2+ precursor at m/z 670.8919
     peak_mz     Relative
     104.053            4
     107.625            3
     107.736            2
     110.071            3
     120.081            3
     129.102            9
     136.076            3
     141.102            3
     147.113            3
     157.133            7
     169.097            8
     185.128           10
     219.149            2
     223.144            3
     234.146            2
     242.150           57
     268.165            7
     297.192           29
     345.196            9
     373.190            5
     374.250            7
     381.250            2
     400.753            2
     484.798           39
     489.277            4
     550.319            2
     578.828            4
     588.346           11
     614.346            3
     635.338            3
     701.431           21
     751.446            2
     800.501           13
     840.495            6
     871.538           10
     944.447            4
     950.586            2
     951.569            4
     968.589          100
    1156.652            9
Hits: {"LAGMPAVIVDRAK": "99%"}
Molecular formula: C59H105N17O16S
Mass error: +3.5 ppm
Matched intensity: 85%
Protein match: DNA mismatch repair protein MutS (mutS, B2UMX9)
Species: Akkermansia muciniphila
Neutral mass: 1339.769 Da
What each peak is:
104.053	imm M
129.102	y1-18
141.102	int. PA-28
147.113	y1
157.133	a2
169.097	int. PA
185.128	b2
242.150	b3
268.165	int. PAV
345.196	a4
373.190	b4
374.250	y3
381.250	int. PAVI
400.753	y7^2
484.798	y9^2
489.277	y4
550.319	y10^2
578.828	y11^2
588.346	y5
614.346	y12^2
701.431	y6
800.501	y7
871.538	y8
950.586	y9-18
951.569	y9-17
968.589	y9
1156.652	y11

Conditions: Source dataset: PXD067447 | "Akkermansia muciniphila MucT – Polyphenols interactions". The biological source of the sample is Akkermansia muciniphila ATCC BAA-835. Protein cleavage by trypsin. Fragmentation: HCD; instrument: Orbitrap Exploris 480.